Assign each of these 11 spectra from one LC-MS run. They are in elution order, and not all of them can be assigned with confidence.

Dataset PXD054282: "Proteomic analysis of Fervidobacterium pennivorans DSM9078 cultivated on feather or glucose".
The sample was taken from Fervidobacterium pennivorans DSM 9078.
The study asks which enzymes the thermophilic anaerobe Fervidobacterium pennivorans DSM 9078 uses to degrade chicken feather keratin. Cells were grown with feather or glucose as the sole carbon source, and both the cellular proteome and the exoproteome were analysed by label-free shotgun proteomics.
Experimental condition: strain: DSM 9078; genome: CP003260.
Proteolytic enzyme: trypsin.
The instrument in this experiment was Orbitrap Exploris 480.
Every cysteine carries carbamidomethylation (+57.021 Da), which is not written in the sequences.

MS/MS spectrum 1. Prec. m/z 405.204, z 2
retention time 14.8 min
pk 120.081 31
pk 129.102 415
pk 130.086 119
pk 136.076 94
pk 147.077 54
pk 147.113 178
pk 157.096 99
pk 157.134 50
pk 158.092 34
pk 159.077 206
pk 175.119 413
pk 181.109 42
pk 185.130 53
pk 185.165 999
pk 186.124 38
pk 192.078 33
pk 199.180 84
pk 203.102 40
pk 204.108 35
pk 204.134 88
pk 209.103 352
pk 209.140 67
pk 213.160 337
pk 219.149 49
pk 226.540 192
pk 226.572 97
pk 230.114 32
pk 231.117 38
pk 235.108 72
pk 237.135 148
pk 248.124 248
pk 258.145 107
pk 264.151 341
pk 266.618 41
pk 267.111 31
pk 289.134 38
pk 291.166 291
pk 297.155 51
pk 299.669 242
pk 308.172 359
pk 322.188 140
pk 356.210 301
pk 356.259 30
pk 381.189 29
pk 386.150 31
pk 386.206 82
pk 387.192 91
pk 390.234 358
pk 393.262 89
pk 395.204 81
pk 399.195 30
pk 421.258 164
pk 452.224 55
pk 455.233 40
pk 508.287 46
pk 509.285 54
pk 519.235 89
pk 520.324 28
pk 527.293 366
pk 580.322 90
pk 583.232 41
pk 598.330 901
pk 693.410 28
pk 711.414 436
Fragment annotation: none made
Candidate: no peptide assigned
Some peaks fit a peptide that may have been co-isolated: VLAHVSGK (2+, m/z 405.75): y1 147.113, y2 204.134, b2 213.160, y3 291.166, y4 390.234, b4 421.258, b5 520.324, y5 527.293, y6 598.330, y7 711.414

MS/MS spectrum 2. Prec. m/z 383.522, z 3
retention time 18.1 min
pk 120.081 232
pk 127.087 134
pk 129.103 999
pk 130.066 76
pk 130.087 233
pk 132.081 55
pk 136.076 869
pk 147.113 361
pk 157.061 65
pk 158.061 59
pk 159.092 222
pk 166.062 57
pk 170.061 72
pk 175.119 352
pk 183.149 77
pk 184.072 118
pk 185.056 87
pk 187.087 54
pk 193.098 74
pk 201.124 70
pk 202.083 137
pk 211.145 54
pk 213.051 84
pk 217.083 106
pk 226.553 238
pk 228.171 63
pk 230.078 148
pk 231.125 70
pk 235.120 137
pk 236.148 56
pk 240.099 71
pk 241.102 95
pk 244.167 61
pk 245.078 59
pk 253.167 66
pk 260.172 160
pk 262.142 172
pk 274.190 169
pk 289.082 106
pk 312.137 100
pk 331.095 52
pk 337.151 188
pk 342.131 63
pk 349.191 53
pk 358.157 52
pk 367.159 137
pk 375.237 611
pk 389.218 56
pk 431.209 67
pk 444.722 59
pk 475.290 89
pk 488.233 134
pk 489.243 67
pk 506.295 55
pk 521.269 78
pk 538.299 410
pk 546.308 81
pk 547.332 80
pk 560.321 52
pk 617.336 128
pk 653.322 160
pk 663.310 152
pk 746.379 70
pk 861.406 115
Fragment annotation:
| m/z | ion |
|---|---|
| 147.113 | y1 +K |
| 389.218 | y4 +GGQ |
| 444.722 | y8++ |
| 129.103 | y1-H2O |
| 130.087 | y1-NH3 |
| 120.081 | imm. F |
| 136.076 | imm. Y |
Candidate: YPHQFSGGQK [outside chance]

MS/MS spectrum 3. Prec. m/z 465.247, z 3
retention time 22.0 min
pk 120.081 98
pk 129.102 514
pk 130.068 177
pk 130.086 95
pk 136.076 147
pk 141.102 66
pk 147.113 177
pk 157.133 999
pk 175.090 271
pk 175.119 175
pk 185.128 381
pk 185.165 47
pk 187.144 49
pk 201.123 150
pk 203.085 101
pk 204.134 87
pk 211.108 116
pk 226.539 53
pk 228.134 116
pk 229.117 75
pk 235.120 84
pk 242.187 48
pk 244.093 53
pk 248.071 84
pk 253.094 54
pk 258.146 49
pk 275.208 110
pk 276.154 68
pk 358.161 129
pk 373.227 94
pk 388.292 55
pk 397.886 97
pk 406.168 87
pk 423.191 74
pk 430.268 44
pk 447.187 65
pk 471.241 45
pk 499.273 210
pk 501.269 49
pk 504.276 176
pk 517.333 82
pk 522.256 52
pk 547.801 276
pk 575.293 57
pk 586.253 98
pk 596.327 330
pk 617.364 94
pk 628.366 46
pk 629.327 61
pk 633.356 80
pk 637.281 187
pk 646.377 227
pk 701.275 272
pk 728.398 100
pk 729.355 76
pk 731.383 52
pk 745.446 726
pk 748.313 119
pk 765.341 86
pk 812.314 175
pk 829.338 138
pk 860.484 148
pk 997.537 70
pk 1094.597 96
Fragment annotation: none made
Candidate: none found

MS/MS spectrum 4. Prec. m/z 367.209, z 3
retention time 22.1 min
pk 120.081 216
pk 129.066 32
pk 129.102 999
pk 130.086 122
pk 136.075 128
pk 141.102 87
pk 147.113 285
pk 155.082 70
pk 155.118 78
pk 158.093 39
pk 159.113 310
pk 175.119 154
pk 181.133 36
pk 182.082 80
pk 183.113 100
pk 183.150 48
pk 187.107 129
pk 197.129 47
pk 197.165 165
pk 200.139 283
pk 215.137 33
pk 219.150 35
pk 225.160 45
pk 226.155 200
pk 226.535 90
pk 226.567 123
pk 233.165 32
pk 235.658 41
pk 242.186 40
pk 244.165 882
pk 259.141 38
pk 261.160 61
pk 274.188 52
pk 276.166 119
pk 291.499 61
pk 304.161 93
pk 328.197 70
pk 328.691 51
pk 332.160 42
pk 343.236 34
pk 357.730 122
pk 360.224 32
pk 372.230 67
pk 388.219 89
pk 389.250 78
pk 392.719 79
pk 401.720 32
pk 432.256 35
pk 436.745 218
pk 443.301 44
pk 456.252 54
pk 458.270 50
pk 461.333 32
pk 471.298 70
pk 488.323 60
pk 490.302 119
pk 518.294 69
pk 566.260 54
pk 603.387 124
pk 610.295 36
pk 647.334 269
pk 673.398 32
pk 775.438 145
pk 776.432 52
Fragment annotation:
| m/z | ion |
|---|---|
| 175.119 | y1 +R |
| 276.166 | y2 +T |
| 389.250 | y3 +I |
| 518.294 | y4 +E |
| 647.334 | y5 +E |
| 775.438 | y6 +K |
| 388.219 | y6++ |
| 436.745 | y7++ +P |
| 291.499 | y7+++ |
| 158.093 | y1-NH3 |
| 259.141 | y2-NH3 |
| 200.139 | a2 |
Candidate: NLPKEEITR [secure]

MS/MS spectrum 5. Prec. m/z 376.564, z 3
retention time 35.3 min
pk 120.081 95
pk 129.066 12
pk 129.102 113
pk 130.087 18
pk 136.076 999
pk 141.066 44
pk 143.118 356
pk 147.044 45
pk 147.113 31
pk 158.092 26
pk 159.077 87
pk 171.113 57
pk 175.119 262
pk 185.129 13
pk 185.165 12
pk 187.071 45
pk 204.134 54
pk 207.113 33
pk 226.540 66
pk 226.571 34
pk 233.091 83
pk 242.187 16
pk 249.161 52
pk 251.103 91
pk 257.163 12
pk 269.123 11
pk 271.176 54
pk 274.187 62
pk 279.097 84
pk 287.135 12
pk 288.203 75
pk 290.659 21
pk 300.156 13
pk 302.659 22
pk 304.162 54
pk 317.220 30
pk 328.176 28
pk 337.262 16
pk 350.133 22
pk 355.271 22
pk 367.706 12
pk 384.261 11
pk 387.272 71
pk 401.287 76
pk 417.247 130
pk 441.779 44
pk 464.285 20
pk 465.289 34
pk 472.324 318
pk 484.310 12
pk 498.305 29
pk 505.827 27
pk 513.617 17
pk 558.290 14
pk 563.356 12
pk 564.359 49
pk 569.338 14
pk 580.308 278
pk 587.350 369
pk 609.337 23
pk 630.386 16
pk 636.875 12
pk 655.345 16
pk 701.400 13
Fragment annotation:
| m/z | ion |
|---|---|
| 175.119 | y1 +R |
| 274.187 | y2 +V |
| 387.272 | y3 +L |
| 242.187 | b2 +KL |
| 355.271 | b3 +I |
| 484.310 | b4 +E |
| 158.092 | y1-NH3 |
| 257.163 | y2-NH3 |
| 498.305 | y4-NH3 |
| 337.262 | b3-H2O |
Candidate: KLIEEQLVR [probable]

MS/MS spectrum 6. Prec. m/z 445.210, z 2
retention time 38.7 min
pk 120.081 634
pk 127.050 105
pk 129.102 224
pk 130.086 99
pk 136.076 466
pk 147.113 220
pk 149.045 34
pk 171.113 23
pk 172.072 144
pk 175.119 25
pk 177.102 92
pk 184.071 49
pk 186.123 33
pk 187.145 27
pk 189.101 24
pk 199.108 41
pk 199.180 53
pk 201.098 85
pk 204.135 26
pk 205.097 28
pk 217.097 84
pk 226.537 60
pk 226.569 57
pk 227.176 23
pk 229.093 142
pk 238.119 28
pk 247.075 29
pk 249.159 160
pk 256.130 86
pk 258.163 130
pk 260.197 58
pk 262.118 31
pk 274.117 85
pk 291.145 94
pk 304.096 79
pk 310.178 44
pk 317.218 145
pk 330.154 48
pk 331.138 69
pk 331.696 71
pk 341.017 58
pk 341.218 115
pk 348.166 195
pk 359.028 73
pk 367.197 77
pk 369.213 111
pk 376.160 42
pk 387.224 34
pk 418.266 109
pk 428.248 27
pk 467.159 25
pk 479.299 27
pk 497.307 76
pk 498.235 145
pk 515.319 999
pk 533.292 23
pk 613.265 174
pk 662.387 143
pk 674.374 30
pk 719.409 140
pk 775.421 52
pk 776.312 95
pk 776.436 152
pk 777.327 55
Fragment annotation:
| m/z | ion |
|---|---|
| 147.113 | y1 +K |
| 310.178 | y2 +Y |
| 367.197 | y3 +G |
| 498.235 | y4 +M |
| 613.265 | y5 +D |
| 129.102 | y1-H2O |
| 130.086 | y1-NH3 |
| 249.159 | a2 |
| 136.076 | imm. Y |
Candidate: LYDMGYK [probable]
Further peaks fit a co-eluting peptide: GGGGFPTGLK (2+, m/z 445.74): b3 172.072, b4 229.093, y2 260.197, y3 317.218, b5 376.160, y4 418.266, y5 515.319, y6 662.387, y7 719.409

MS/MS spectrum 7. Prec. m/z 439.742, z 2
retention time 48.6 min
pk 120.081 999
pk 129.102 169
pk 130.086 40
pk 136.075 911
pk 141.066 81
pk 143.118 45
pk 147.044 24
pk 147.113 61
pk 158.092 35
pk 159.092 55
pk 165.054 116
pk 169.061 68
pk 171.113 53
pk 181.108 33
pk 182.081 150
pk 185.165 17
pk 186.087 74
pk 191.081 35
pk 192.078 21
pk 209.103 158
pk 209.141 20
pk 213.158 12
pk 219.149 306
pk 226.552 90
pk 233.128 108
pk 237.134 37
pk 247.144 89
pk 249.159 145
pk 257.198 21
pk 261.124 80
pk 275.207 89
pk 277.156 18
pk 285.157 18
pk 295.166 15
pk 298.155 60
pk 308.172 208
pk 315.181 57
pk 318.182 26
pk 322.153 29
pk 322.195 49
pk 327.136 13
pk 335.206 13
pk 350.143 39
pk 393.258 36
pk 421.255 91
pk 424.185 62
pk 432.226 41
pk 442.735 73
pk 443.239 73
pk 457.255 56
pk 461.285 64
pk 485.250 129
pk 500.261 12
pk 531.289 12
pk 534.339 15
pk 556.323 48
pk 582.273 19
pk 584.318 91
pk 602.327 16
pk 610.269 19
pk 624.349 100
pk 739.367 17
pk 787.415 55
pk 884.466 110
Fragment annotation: none made
Candidate: no confident match
Some peaks fit a peptide that may have been co-isolated: FVANPYYWKK (3+, m/z 439.23): y1 147.113, b2 247.144, y2 275.207, b3 318.182, b4 432.226, y3 461.285, y4 624.349, y5 787.415, y6 884.466

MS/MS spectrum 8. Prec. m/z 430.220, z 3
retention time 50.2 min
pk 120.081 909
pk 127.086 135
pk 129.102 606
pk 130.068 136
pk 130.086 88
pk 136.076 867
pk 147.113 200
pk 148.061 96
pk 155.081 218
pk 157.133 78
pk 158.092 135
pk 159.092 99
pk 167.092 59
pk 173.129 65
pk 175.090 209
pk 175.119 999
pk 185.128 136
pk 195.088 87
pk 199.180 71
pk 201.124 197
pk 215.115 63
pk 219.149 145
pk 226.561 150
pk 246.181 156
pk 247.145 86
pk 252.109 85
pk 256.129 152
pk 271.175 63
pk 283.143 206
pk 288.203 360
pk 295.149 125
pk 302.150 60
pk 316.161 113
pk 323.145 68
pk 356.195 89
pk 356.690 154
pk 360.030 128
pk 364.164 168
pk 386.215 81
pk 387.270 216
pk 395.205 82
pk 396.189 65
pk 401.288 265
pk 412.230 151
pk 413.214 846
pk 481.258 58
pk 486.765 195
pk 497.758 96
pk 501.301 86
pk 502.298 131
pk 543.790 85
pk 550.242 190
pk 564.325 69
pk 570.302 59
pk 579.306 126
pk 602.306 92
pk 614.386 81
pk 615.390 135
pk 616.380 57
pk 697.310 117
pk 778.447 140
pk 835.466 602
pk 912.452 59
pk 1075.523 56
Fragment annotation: none made
Candidate: none found

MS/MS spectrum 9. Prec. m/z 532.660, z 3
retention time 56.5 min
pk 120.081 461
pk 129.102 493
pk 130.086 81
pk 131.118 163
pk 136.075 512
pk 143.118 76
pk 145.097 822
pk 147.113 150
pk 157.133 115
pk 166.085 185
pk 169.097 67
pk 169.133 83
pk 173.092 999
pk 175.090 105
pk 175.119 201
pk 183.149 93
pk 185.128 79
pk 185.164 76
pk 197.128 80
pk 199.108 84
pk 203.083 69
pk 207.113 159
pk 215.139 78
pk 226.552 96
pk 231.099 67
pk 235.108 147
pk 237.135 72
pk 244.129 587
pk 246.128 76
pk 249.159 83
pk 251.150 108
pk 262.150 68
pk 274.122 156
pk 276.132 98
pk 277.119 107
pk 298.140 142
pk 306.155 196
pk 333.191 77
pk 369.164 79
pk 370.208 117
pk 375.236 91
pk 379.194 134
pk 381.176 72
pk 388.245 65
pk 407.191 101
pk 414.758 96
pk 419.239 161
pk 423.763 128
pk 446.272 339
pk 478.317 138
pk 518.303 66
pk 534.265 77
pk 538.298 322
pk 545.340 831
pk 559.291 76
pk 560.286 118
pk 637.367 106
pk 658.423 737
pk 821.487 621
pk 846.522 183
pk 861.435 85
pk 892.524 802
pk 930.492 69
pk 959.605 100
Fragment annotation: none made
Candidate: not identified
Some peaks fit a peptide that may have been co-isolated: TAAYIVAISR (2+, m/z 532.81): b2 173.092, y1 175.119, b3 244.129, y2 262.150, y3 375.236, b4 407.191, y4 446.272, y5 545.340, y6 658.423, y7 821.487, y8 892.524

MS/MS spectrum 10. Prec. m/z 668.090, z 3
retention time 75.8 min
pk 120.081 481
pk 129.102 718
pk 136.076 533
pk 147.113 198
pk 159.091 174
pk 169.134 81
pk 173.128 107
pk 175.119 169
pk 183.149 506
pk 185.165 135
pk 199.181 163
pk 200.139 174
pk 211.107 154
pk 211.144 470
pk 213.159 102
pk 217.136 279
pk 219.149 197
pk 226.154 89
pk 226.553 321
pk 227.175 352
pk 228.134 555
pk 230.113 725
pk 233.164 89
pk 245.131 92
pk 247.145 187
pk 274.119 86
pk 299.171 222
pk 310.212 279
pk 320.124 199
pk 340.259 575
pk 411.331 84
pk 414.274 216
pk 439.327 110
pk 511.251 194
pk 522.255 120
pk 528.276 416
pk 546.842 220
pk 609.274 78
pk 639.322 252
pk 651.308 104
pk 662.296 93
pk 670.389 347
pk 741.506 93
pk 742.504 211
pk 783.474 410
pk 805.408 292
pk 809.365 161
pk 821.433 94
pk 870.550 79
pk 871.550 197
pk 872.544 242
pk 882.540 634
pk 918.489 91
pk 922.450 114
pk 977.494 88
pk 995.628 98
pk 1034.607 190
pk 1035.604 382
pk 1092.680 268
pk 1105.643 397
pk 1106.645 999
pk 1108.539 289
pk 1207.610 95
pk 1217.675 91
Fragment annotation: none made
Candidate: none found

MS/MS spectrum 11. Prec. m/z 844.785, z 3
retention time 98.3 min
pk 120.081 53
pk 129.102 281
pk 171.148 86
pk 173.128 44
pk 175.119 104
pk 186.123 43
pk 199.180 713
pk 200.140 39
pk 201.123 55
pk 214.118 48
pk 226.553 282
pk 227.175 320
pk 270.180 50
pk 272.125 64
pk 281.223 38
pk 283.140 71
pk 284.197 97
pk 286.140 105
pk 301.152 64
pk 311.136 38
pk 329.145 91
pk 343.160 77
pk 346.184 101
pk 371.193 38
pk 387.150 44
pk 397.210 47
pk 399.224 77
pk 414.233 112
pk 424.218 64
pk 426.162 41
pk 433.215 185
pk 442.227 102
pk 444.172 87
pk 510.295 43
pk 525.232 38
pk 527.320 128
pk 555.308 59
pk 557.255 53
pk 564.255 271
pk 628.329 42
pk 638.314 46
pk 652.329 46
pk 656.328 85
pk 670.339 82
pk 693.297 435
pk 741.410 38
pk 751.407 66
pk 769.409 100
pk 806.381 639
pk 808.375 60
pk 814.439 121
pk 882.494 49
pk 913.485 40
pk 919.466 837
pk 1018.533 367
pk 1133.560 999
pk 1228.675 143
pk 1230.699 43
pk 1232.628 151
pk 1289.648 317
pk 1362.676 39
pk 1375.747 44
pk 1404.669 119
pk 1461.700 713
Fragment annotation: none made
Candidate: no confident match
Some peaks fit a peptide that may have been co-isolated: LLGDGVDVLLEMSGNR (2+, m/z 844.44): y1 175.119, b2 227.175, b3 284.197, y3 346.184, b4 399.224, y4 433.215, y5 564.255, b7 670.339, y6 693.297, b8 769.409, y7 806.381, b9 882.494, y8 919.466, y9 1018.533, y10 1133.560, y11 1232.628, y12 1289.648, y14 1461.700